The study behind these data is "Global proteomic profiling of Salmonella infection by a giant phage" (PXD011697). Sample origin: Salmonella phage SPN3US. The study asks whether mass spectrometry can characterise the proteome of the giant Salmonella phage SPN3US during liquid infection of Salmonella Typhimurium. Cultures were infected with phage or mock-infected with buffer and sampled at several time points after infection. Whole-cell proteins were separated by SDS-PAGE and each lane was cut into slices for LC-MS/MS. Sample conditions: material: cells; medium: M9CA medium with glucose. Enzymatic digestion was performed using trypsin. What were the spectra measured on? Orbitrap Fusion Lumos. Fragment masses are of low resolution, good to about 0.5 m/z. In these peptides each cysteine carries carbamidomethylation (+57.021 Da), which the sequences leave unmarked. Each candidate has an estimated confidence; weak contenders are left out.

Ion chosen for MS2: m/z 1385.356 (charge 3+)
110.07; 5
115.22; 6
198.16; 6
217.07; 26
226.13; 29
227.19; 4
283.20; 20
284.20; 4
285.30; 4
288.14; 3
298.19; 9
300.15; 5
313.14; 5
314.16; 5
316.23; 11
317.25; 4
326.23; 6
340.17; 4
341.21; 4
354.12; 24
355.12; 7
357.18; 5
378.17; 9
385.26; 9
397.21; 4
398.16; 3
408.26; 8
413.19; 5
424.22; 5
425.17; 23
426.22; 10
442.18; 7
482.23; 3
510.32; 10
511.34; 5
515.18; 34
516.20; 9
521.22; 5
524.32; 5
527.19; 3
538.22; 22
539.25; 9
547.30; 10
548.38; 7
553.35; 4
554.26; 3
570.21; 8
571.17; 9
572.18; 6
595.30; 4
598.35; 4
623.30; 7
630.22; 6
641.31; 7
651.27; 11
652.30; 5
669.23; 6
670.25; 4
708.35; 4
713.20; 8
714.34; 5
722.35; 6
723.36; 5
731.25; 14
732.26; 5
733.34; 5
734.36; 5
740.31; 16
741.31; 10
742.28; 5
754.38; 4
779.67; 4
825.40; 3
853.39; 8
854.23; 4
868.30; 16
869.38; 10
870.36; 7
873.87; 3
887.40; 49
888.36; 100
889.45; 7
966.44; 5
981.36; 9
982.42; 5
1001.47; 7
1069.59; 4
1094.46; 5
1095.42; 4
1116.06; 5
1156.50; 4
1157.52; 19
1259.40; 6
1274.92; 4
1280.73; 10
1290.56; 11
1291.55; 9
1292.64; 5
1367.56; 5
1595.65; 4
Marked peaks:
| m/z | ion |
|---|---|
| 378.17 | y3 +CAK |
| 515.18 | y4 +H |
| 630.22 | y5 +D |
| 731.25 | y6 +T |
| 868.30 | y7 +H |
| 981.36 | y8 +L |
| 1290.56 | y11 +PVI |
| 873.87 | y15²⁺ |
| 217.07 | b2 +TD |
| 413.19 | b4 +VP |
| 598.35 | b6 +QG |
| 669.23 | b7 +A |
| 740.31 | b8 +A |
| 853.39 | b9 +I |
| 966.44 | b10 +L |
| 651.27 | b7-H2O |
| 722.35 | b8-H2O |
| 288.14 | a3 |
| 570.21 | a6 |
| 641.31 | a7 |
| 825.40 | a9 |
| 110.07 | immonium H |
| 516.20 | y4 M+1 |
| 732.26 | y6 M+1 |
| 854.23 | b9 M+1 |
| 869.38 | y7 M+1 |
| 982.42 | y8 M+1 |
| 1291.55 | y11 M+1 |
Best candidate: TDVPQGAAILGAISGAHHVHQM[Oxidation]AEHYGVPVILHTDHCAK
Conf.: 0.98
Other candidates: nothing close
PTMs: oxidation on M22
Theoretical neutral mass: 4153.0374 Da
Cleavages seen: 15 of 38
Order taken from the database: T1-D2, V3-P4, Q5-G6, G11-E24, H25-V28, P29-I31, C37-K39